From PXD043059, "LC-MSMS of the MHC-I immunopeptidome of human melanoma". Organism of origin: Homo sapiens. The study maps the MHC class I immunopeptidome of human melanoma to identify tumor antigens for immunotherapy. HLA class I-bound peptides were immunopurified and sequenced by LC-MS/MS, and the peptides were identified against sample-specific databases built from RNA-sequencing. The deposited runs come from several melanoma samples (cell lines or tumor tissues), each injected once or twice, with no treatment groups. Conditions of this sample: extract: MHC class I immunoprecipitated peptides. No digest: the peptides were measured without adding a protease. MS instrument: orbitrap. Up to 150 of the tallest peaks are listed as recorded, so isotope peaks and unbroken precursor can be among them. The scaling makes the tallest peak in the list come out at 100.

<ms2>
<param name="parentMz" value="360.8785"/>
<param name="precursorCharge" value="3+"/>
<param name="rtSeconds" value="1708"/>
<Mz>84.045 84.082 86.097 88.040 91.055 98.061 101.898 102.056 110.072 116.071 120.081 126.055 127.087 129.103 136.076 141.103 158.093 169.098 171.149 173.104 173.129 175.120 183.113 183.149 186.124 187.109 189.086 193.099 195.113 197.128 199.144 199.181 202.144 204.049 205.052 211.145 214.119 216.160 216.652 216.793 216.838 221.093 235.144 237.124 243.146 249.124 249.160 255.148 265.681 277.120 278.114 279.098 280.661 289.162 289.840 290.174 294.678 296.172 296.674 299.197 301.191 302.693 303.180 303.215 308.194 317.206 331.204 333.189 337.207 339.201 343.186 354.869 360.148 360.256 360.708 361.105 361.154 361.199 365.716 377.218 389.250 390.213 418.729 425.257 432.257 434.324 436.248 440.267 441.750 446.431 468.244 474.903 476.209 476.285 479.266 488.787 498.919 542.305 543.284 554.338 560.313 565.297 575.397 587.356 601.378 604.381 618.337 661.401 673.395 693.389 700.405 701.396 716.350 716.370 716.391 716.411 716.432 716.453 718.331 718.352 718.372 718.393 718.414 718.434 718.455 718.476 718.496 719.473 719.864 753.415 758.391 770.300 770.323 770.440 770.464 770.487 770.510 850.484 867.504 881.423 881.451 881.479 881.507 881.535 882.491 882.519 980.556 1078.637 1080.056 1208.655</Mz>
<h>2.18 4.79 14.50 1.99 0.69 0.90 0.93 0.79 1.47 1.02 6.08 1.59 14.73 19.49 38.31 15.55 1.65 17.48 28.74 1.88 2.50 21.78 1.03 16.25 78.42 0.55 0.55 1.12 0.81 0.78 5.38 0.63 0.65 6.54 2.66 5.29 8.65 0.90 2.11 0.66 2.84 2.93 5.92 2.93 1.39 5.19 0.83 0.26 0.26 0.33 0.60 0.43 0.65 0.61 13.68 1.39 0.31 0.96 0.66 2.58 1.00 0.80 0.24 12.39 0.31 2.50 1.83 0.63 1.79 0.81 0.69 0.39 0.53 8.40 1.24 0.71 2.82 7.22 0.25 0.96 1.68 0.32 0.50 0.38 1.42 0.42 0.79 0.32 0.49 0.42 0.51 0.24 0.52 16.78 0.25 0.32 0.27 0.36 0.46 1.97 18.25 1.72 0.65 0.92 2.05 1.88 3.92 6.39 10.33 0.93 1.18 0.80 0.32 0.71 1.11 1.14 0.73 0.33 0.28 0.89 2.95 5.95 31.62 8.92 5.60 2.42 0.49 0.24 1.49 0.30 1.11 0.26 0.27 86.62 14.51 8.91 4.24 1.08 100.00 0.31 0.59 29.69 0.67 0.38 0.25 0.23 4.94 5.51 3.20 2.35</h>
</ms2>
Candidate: NVPPIQEKR
Certainty: 99%
Formula: C47H81N15O14; Monoisotopic mass: 1079.6087 Da; Error: +4.6 ppm; Protein match: Crooked neck-like protein 1 (CRNKL1, Q9BZJ0)
Marked peaks:
| m/z | ion |
|---|---|
| 84.045 | imm E-H2O |
| 84.082 | imm K-NH3 |
| 86.097 | imm L/I |
| 102.056 | imm E |
| 158.093 | y1-NH3 |
| 175.120 | y1 |
| 183.149 | int. PI-CO |
| 186.124 | a2 |
| 195.113 | int. PP |
| 197.128 | int. VP |
| 211.145 | int. PI |
| 214.119 | b2 |
| 280.661 | y4^2+ |
| 289.840 | y7^3+ |
| 290.174 | y7^3+ 13C |
| 303.215 | y2 |
| 308.194 | int. PPI |
| 337.207 | y5^2+ |
| 339.201 | int. PIQ |
| 354.869 | p-H2O^3+ |
| 377.218 | y6-NH3^2+ |
| 390.213 | b4-H2O |
| 425.257 | y7-H2O^2+ |
| 432.257 | y3 |
| 468.244 | int. PIQE |
| 542.305 | y4-H2O |
| 543.284 | y4-NH3 |
| 560.313 | y4 |
| 565.297 | int. PPIQE |
| 673.395 | y5 |
| 693.389 | int. PPIQEK |
| 753.415 | y6-NH3 |
| 770.440 | y6 |
| 850.484 | y7-NH3 |
| 867.504 | y7 |